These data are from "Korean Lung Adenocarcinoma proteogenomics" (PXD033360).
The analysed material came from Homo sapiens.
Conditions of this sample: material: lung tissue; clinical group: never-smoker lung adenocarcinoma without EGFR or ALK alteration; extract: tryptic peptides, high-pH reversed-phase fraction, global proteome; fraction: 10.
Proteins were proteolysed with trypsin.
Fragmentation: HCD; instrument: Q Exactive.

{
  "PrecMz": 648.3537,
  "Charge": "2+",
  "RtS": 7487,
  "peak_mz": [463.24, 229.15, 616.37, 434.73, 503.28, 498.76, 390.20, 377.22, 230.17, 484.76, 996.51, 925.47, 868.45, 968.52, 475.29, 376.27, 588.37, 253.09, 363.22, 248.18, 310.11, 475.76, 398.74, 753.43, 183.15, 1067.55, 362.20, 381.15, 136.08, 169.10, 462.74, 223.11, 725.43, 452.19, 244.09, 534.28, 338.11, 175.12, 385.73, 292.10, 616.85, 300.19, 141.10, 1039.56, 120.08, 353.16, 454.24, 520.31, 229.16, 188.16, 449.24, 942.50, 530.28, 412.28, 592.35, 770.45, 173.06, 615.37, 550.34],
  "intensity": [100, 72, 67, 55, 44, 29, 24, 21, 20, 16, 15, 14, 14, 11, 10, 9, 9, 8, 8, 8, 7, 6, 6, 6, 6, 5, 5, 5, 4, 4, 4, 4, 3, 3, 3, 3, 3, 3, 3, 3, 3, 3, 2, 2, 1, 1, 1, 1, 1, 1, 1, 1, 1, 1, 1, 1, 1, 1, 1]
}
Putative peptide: (tmt)-C(cam)LIHDGAAPI
P(correct): 0.99
PTMs: a TMT 6/10/11-plex tag on the N-terminus and carbamidomethylation on C1; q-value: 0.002; Observed mass: 1294.693 Da
Peaks accounted for: int(AP-CO) (141.10), int(AP) (169.10), int(DG) (173.06), y2+ (229.15), whole tag (230.17), int(DGA) (244.09), int(HD) (253.09), y3+ (300.19), int(HDG) (310.11), a1+ (362.20), int(HDGA) (381.15), b1+ (390.20), b5++ (434.73), b6-H2O++ (454.24), b6++ (463.24), a2+ (475.29), b7++ (498.76), b2+ (503.28), b8++ (534.28), a3+ (588.37), b3+ (616.37), a4+ (725.43), b4+ (753.43), b5+ (868.45), b6+ (925.47), a7+ (968.52), b7+ (996.51), a8+ (1039.56), b8+ (1067.55)